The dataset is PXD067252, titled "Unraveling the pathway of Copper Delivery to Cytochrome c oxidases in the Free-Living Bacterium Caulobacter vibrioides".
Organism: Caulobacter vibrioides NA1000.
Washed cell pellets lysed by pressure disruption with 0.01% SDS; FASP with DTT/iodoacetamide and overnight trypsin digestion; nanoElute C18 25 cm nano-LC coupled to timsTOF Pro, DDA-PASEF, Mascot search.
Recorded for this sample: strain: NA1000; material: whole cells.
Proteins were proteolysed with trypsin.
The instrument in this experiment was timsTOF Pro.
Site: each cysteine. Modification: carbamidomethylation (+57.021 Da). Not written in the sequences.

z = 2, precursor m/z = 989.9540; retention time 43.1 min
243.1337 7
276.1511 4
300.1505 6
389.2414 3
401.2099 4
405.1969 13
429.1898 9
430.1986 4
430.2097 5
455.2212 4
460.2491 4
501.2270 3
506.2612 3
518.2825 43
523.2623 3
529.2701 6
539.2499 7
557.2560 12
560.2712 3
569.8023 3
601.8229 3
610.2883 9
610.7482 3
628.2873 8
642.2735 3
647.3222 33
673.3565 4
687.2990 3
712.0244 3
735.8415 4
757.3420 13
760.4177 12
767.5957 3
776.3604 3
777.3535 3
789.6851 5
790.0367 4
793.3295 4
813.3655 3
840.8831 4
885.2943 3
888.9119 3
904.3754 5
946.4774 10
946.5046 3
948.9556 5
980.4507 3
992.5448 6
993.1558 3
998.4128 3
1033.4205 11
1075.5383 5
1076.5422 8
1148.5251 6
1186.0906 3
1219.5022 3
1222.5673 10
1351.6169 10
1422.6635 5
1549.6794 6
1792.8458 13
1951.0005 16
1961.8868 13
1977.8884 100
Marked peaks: y2 +EK at 276.1511, y3 +E at 405.1969, y4 +L at 518.2825, y5 +E at 647.3222, y6 +L at 760.4177, y7 +W at 946.4774, y8 +E at 1075.5383, y9 +M(ox) at 1222.5673, y10 +E at 1351.6169, y11 +A at 1422.6635, y14 +LEQ at 1792.8458, b3 +ADL at 300.1505, b4 +E at 429.1898, b5 +Q at 557.2560, b6 +A at 628.2873, b7 +E at 757.3420, b8 +M(ox) at 904.3754, b9 +E at 1033.4205, b10 +W at 1219.5022, y8-H2O 2+ at 529.2701, b5-H2O at 539.2499, b6-H2O at 610.2883, LE internal at 243.1337
Putative peptide: ADLEQAEM(ox)EWLELEEK
Certainty: 99%
Error: +2.9 ppm | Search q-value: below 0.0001 | From protein: ATP-binding protein Uup (uup, Q45978) | Residues: 587-602 | Stretches of unproven order: A1-D2, E15-K16